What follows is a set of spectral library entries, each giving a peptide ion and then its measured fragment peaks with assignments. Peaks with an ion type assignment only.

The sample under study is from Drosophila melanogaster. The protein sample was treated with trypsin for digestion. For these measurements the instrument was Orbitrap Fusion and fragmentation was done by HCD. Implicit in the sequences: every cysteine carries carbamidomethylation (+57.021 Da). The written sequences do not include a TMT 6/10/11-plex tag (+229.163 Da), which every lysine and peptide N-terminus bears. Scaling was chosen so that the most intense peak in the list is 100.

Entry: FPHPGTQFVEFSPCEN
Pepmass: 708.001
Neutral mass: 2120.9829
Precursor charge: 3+
(110.071 11) imm. H
(120.081 37) imm. F
(133.043 15) imm. C(cam)
(133.061 33) y1
(230.095 29) int. PC-CO
(230.170 25) tag ion
(244.092 18) y2-H2O
(258.090 44) int. PC
(290.080 14) int. CE
(306.180 9) b3²⁺
(377.238 32) b1
(383.216 19) b5²⁺
(384.187 15) int. PGTQ
(387.133 9) int. PCE
(424.734 24) b6-H2O²⁺
(433.740 9) b6²⁺
(474.291 9) b2
(488.764 38) b7-H2O²⁺
(497.768 65) b7²⁺
(519.188 14) y4
(531.256 9) int. PGTQF
(562.297 16) b8-H2O²⁺
(571.302 97) b8²⁺
(583.355 19) a3
(611.350 100) b3
(620.837 40) b9²⁺
(685.358 51) b10²⁺
Confidence: very strong, 99%